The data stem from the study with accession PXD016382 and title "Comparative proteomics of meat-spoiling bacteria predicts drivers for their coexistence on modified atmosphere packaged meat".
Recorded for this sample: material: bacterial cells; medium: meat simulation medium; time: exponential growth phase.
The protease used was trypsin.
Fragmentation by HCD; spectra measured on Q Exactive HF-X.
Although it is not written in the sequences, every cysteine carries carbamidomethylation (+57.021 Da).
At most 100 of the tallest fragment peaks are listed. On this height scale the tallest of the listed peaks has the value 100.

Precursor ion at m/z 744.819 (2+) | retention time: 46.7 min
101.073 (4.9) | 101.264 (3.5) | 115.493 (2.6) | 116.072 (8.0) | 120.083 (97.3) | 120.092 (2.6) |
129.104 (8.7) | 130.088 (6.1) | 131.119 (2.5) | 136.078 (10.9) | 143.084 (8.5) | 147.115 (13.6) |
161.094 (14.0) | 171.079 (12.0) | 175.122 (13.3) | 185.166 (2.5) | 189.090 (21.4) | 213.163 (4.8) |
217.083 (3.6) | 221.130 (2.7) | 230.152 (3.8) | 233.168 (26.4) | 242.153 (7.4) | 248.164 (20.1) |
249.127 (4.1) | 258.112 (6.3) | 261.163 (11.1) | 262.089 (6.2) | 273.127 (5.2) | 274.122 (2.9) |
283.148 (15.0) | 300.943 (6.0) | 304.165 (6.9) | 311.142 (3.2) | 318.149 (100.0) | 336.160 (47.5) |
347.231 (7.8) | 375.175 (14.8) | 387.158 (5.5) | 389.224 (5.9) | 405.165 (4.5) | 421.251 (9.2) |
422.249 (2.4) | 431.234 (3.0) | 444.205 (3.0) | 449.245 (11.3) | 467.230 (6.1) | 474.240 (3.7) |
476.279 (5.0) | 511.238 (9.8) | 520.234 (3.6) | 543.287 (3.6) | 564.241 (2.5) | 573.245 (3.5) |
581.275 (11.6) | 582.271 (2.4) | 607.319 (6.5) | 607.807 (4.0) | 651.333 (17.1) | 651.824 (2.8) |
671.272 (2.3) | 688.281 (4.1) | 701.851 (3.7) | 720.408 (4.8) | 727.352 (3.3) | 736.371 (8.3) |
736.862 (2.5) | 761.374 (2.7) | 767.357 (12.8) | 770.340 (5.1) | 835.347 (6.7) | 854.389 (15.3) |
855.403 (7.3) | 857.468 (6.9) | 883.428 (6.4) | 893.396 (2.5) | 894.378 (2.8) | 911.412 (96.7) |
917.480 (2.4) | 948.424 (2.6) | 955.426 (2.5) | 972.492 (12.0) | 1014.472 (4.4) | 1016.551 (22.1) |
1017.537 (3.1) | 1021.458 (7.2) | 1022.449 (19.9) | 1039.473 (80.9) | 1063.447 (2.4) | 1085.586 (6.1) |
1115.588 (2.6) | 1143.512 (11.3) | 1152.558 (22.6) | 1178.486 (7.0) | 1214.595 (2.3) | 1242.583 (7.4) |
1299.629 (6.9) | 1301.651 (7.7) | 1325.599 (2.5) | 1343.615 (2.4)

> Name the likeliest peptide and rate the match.
FYDDLFDECHK - 0.99

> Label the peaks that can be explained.
120.083 (F immonium); 129.104 (y1-H2O); 130.088 (y1-NH3); 136.078 (Y immonium); 147.115 (y1); 283.148 (a2); 311.142 (b2); 444.205 (y3); 573.245 (y4); 671.272 (y10^2+); 688.281 (y5); 835.347 (y6); 948.424 (y7); 1063.447 (y8); 1178.486 (y9)
Likely co-fragmented peptide: STFIQGSWNYER (2+, m/z 744.36): 175.122 (y1); 189.090 (b2); 304.165 (y2); 336.160 (b3); 449.245 (b4); 467.230 (y3); 581.275 (y4); 767.357 (y5); 854.389 (y6); 911.412 (y7)